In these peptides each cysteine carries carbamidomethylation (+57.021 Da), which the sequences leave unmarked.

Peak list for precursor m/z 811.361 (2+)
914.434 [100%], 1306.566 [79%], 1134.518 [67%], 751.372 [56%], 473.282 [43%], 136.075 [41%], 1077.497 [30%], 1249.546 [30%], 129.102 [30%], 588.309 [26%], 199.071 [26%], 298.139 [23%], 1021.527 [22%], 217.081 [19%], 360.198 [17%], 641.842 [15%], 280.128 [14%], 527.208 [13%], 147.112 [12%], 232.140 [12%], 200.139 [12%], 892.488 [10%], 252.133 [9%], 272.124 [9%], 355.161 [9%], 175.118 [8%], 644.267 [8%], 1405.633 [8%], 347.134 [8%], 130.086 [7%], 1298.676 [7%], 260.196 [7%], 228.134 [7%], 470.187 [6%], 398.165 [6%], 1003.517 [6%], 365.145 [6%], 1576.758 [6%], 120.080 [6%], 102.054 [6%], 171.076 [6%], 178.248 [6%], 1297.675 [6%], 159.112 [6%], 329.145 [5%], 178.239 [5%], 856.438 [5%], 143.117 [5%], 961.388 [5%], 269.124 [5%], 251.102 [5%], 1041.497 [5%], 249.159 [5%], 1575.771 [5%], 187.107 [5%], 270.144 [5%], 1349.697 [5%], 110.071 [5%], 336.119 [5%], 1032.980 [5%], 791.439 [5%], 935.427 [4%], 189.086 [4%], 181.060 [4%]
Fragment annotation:
y1+: 175.118
y2+: 232.140
y3+: 360.198
y4+: 473.282
y5+: 588.309
y6+: 751.372
y7+: 914.434
y8+: 1077.497
y9+: 1134.518
y10+: 1249.546
y11+: 1306.566
y12+: 1405.633
b2+: 217.081
b2-H2O+: 199.071
b3-H2O+: 298.139
b4-H2O+: 355.161
b5-H2O+: 470.187
b6-H2O+: 527.208
a1+: 102.054
a2+: 189.086
internal-SV-CO: 159.112
internal-SV: 187.107
internal-VGD: 272.124
internal-VGDG: 329.145
internal-DGY: 336.119
imm Y: 136.075
Putative IDs:
* ESVGDGYYYDLQGR, probability 0.99
Mods: none | Elemental formula: C71H100N18O26 | Explained intensity: 69% | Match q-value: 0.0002 | Residues the ladder does not order: E1-S2

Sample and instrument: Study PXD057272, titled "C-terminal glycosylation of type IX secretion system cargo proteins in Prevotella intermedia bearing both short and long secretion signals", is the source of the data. The sample was taken from Prevotella intermedia ATCC 25611 = DSM 20706. Sample conditions: strain: ATCC 25611; medium: brain-heart infusion and tryptic soy broth with hemin, vitamin K and cysteine; time: 24 h growth. Proteins were digested with trypsin. Instrument: Orbitrap Fusion Lumos; fragmentation: HCD.